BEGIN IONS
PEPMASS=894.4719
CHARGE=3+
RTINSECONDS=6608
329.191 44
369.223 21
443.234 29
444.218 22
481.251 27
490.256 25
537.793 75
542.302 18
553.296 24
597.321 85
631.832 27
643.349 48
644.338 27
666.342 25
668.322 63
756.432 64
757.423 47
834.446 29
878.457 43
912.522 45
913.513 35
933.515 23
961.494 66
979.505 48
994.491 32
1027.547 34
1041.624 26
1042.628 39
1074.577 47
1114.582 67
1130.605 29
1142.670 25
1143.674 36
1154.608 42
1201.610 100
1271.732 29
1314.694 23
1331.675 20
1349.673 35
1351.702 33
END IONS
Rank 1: [Carbamidomethyl]-IPADVDPLTITSSLSSDGVLTVNGPR
Confidence: 0.45
Also possible: IPAD[Carbamidomethyl]VDPLTITSSLSSDGVLTVNGPR, probability 0.15
Same sequence; the site is what is uncertain.
Measured neutral mass: 2680.394 Da
Ion assignments under the best match:
y3: 329.191
y4: 443.234
y5: 542.302
b5: 553.296
y6: 643.349
b6: 668.322
y7: 756.432
b8: 878.457
y9: 912.522
b9-H2O: 961.494
b9: 979.505
y10: 1027.547
b10-H2O: 1074.577
y11: 1114.582
y12: 1201.610
y13: 1314.694

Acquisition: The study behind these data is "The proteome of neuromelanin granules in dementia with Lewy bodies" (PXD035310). This one is from Homo sapiens. For digestion, trypsin was used. Instrument: Orbitrap Fusion Lumos (fragmentation by HCD).